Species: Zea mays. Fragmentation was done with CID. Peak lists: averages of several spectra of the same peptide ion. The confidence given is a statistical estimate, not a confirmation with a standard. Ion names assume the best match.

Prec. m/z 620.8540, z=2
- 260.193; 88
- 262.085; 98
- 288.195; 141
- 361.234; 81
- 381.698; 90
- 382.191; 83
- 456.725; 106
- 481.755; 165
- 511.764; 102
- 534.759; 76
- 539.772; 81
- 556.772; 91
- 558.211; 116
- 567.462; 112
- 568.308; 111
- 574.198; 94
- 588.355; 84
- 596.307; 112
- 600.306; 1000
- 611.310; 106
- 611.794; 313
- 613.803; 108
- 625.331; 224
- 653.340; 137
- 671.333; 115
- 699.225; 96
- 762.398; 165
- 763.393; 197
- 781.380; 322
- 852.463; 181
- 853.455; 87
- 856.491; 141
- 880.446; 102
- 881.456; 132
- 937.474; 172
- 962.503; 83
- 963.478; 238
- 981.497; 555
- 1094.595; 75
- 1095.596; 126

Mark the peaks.
260.19 is y2 +LK; 361.23 is y3 +T; 588.36 is y5 +QV; 856.49 is y8 +PNG; 596.31 is b5; 653.34 is b6 +G; 781.38 is b7 +Q; 880.45 is b8 +V; 981.50 is b9 +T; 1094.60 is b10 +L; 763.39 is b7-H2O; 382.19 is b7-H2O^2; 963.48 is b9-H2O; 568.31 is a5; 625.33 is a6; 852.46 is a8; 853.46 is a8 iso1

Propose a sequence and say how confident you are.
{"LRDPNGQVTLK": "99%"}

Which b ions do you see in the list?
b5, b6, b7, b8, b9 and b10.

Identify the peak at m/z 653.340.
The ion at m/z 653.340 is b6, corresponding to the first 6 residues (LRDPNG), charge 1+.